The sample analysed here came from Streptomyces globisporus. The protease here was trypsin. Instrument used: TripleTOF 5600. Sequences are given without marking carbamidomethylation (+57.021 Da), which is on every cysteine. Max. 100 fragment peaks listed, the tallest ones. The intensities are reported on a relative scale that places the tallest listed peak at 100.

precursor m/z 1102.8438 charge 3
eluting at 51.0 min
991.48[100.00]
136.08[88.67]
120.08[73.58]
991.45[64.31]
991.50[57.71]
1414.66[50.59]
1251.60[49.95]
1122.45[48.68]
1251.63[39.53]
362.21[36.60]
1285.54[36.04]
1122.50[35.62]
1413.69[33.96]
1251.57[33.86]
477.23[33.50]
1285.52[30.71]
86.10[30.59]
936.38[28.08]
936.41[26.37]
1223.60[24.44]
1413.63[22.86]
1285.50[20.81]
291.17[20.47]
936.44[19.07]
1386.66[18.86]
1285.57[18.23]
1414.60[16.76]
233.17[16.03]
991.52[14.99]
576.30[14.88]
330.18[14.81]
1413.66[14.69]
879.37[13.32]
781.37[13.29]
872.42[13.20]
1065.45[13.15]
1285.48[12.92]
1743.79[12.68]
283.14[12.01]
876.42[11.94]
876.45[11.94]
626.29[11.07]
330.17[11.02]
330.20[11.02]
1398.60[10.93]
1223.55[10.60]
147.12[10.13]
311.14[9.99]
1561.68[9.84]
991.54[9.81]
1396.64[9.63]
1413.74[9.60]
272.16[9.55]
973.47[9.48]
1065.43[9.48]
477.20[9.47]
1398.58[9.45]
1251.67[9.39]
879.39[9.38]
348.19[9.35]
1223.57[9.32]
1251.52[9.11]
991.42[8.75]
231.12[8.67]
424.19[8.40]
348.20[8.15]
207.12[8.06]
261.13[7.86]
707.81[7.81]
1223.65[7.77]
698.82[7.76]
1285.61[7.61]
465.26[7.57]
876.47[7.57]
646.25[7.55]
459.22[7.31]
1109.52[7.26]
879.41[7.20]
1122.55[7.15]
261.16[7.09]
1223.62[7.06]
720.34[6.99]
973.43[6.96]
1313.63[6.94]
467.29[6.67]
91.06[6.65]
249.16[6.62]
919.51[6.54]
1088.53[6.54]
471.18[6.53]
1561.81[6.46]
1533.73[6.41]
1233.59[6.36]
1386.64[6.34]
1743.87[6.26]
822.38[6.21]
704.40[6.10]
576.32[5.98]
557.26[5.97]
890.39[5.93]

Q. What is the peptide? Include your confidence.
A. TGLYLRGDDPYYFLSFLYGEGGDMVDAGSK, firm, 99%

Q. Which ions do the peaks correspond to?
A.
| m/z | ion |
|---|---|
| 86.10 | imm(L/I) |
| 120.08 | imm(F) |
| 136.08 | imm(Y) |
| 261.16 | FL internal |
| 272.16 | b(3) |
| 283.14 | YF-CO internal |
| 291.17 | y(3) |
| 311.14 | YF internal |
| 362.21 | y(4) |
| 424.19 | PYY internal |
| 459.22 | y(5)-H2O |
| 477.23 | y(5) |
| 576.30 | y(6) |
| 698.82 | b(12)-H2O++ |
| 704.40 | b(6) |
| 781.37 | b(13)++ |
| 822.38 | y(8) |
| 872.42 | b(15)-H2O++ |
| 876.47 | b(8) |
| 879.39 | y(9) |
| 936.41 | y(10) |
| 973.47 | b(9)-H2O |
| 991.48 | b(9) |
| 1065.45 | y(11) |
| 1088.53 | b(10) |
| 1122.45 | y(12) |
| 1223.60 | a(11) |
| 1233.59 | b(11)-H2O |
| 1251.60 | b(11) |
| 1285.54 | y(13) |
| 1386.66 | a(12) |
| 1396.64 | b(12)-H2O |
| 1398.60 | y(14) |
| 1414.66 | b(12) |

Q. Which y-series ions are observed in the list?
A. y3, y4, y5, y6, y8, y9, y10, y11, y12, y13 and y14.

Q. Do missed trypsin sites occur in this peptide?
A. 1 missed, following R6.

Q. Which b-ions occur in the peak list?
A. b3, b6, b8, b9, b10, b11, b12 and b13.